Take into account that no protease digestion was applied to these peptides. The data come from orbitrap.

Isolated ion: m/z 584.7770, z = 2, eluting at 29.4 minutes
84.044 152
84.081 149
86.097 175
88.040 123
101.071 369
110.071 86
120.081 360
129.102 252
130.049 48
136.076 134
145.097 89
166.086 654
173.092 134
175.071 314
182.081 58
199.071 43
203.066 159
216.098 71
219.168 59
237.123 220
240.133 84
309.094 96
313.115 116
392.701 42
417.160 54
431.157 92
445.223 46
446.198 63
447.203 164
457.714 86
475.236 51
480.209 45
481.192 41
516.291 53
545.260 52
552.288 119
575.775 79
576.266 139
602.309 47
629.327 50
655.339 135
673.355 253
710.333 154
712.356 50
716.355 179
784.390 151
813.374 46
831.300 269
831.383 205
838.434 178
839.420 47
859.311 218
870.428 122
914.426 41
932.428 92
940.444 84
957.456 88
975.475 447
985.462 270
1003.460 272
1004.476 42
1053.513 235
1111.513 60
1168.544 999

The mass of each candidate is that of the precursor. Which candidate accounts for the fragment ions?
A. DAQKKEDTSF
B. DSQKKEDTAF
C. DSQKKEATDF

The answer is DSQKKEDTAF, option B. b and y ions with a match: 3 for A, 10 for B and 7 for C.

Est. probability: 0.99
Marked peaks: 84.044 (imm(E-H2O)) | 84.081 (imm(K-NH3)) | 88.040 (a1) | 101.071 (imm(Q)) | 120.081 (imm(F)) | 145.097 (int TA-CO) | 166.086 (y1) | 173.092 (int TA) | 175.071 (a2) | 203.066 (b2) | 216.098 (int SQ) | 237.123 (y2) | 313.115 (b3-H2O) | 417.160 (int EDTA) | 457.714 (b8-H2O++) | 475.236 (y8-NH3++) | 575.775 (precursor-H2O++) | 576.266 (precursor-NH3++) | 710.333 (y6) | 716.355 (b6) | 813.374 (b7-H2O) | 831.383 (b7) | 838.434 (y7) | 914.426 (b8-H2O) | 932.428 (b8) | 975.475 (a9) | 985.462 (b9-H2O) | 1003.460 (b9) | 1053.513 (y9) | 1168.544 (precursor)